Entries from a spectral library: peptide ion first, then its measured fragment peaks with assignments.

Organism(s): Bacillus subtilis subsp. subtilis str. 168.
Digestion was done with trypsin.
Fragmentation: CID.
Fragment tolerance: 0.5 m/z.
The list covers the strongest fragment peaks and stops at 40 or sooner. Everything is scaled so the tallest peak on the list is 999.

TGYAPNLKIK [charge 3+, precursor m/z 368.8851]
<peaks>
    m/z:129.2; i:13
    m/z:131.0; i:26
    m/z:136.1; i:46; label:Imm-Y
    m/z:159.0; i:104; label:b2
    m/z:188.1; i:13
    m/z:205.1; i:25
    m/z:207.0; i:19
    m/z:235.0; i:31
    m/z:277.1; i:13
    m/z:316.2; i:42
    m/z:322.1; i:39; label:b3
    m/z:323.3; i:15
    m/z:324.3; i:33
    m/z:335.4; i:15
    m/z:340.2; i:26
    m/z:348.0; i:40
    m/z:350.3; i:33; label:b7-H2O^2
    m/z:351.2; i:44
    m/z:352.1; i:24
    m/z:356.9; i:184; label:y6^2
    m/z:359.4; i:29; label:b7^2
    m/z:362.2; i:35
    m/z:363.0; i:54; label:precursor-H2O^3
    m/z:383.4; i:17
    m/z:387.2; i:19
    m/z:392.4; i:318; label:y7^2
    m/z:393.2; i:16
    m/z:466.0; i:14
    m/z:473.9; i:999; label:y8^2
    m/z:474.8; i:14
    m/z:485.4; i:67
    m/z:486.5; i:22
    m/z:487.5; i:16
    m/z:488.5; i:14
    m/z:501.5; i:22; label:y4
    m/z:502.4; i:503; label:y9^2
    m/z:518.4; i:13
    m/z:604.4; i:12
    m/z:712.5; i:61; label:y6
    m/z:713.6; i:18; label:y6 isotope
</peaks>
Chance of being right: 99%

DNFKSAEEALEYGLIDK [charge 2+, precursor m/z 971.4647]
<peaks>
    m/z:377.2; i:91; label:b3
    m/z:545.4; i:173; label:y5
    m/z:592.3; i:79; label:b5
    m/z:663.4; i:76; label:b6
    m/z:708.6; i:353; label:y6
    m/z:709.6; i:118; label:y6 isotope
    m/z:729.4; i:80
    m/z:783.7; i:320; label:y14^2
    m/z:792.6; i:90; label:b7
    m/z:837.3; i:313; label:y7
    m/z:838.4; i:95; label:y7 isotope
    m/z:857.0; i:155; label:y15^2
    m/z:857.6; i:82
    m/z:905.8; i:104
    m/z:914.2; i:523; label:y16^2
    m/z:941.9; i:117
    m/z:950.7; i:199; label:y8
    m/z:951.7; i:83; label:y8 isotope
    m/z:953.9; i:97
    m/z:955.0; i:138
    m/z:1021.8; i:406; label:y9
    m/z:1106.9; i:87
    m/z:1150.7; i:325; label:y10
    m/z:1151.8; i:97; label:y10 isotope
    m/z:1195.3; i:106
    m/z:1234.7; i:241; label:b11
    m/z:1279.8; i:320; label:y11
    m/z:1280.9; i:116; label:y11 isotope
    m/z:1350.8; i:369; label:y12
    m/z:1351.9; i:214; label:y12 isotope
    m/z:1397.8; i:106; label:b12
    m/z:1420.1; i:184
    m/z:1437.9; i:999; label:y13
    m/z:1438.8; i:450; label:y13 isotope
    m/z:1566.0; i:100; label:y14
    m/z:1567.3; i:90
    m/z:1568.0; i:112; label:b14
    m/z:1681.1; i:90; label:b15
    m/z:1796.1; i:148; label:b16
    m/z:1797.1; i:95; label:b16 isotope
</peaks>
Chance of being right: 99%

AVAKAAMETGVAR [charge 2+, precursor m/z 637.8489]
<peaks>
    m/z:200.1; i:75
    m/z:242.1; i:27; label:b3
    m/z:370.1; i:76
    m/z:402.3; i:73; label:y4
    m/z:423.3; i:132; label:b5-H2O
    m/z:441.4; i:191; label:b5
    m/z:442.3; i:41; label:b5 isotope
    m/z:473.3; i:25
    m/z:503.4; i:213; label:y5
    m/z:504.3; i:91; label:y5 isotope
    m/z:505.4; i:90
    m/z:508.6; i:29
    m/z:512.3; i:113; label:b6
    m/z:513.4; i:36; label:b6 isotope
    m/z:517.5; i:390; label:y10^2
    m/z:544.0; i:34; label:y11-H2O^2
    m/z:553.0; i:605; label:y11^2
    m/z:563.6; i:30
    m/z:602.4; i:65; label:y12^2
    m/z:603.2; i:25
    m/z:614.4; i:75; label:y6-H2O
    m/z:615.5; i:39
    m/z:619.5; i:98
    m/z:620.4; i:195
    m/z:621.4; i:29
    m/z:628.2; i:96
    m/z:629.1; i:141; label:precursor-H2O^2
    m/z:632.5; i:26; label:y6
    m/z:763.5; i:385; label:y7
    m/z:764.5; i:101; label:y7 isotope
    m/z:772.5; i:64; label:b8
    m/z:834.5; i:779; label:y8
    m/z:835.5; i:282; label:y8 isotope
    m/z:905.6; i:999; label:y9
    m/z:906.6; i:364; label:y9 isotope
    m/z:1029.6; i:42; label:b11
    m/z:1033.6; i:69; label:y10
    m/z:1034.6; i:42; label:y10 isotope
    m/z:1104.7; i:60; label:y11
    m/z:1105.7; i:42; label:y11 isotope
</peaks>
Chance of being right: 99%